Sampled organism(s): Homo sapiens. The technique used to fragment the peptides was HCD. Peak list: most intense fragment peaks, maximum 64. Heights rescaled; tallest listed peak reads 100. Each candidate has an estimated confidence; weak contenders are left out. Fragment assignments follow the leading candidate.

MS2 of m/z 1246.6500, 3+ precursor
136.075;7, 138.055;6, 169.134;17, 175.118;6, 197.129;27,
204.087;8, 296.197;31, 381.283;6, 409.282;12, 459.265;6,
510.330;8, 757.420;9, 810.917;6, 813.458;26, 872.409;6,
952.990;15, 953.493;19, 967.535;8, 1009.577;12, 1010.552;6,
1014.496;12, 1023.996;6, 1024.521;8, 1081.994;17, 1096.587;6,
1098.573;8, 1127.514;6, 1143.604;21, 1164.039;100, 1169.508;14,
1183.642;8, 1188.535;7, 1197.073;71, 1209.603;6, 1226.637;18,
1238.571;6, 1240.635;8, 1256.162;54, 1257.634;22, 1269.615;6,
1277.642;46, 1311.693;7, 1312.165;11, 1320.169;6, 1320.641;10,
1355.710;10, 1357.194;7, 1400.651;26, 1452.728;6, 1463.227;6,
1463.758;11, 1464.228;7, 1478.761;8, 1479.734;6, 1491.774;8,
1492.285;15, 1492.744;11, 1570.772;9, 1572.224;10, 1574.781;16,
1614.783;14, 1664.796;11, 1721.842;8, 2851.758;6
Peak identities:
ion	m/z
a2	169.134
y1	175.118
b2	197.129
b3	296.197
a4	381.283
b4	409.282
y5	459.265
b5	510.330
y18^2	810.917
y9	813.458
y11	1009.577
b12	1098.573
y25^2	1143.604
y13	1183.642
b13-NH3	1209.603
b13	1226.637
parent-NH3^3	1240.635
y27^2	1256.162
b27^2	1277.642
y28-NH3^2	1311.693
b28-H2O^2	1312.165
y28^2	1320.169
y29^2	1355.710
y31^2	1463.227
y16	1478.761
y32^2	1491.774
y32^2+i	1492.285
y34^2	1570.772
b34-NH3^2	1574.781
What it could be:
* PVVLTSGTGSQAQPQPAANQALAAGTHSSPVPGSIGVAGR picked at isotope +1 | fairly high, 90%
PTMs: none
Calculated mass: 3735.9292 Da
Bonds covered: 18 of 39
Protein: Pumilio homolog 1 (PUM1, Q14671)
Species: Homo sapiens
Observed mass: 3736.928 Da (M+1 peak)
Order not fixed by the main ion series: P1-V2, G7-T8, S10-Q11, P14-Q15, P16-L22, G25-H27, P30-V31, P32-I35, G36-G39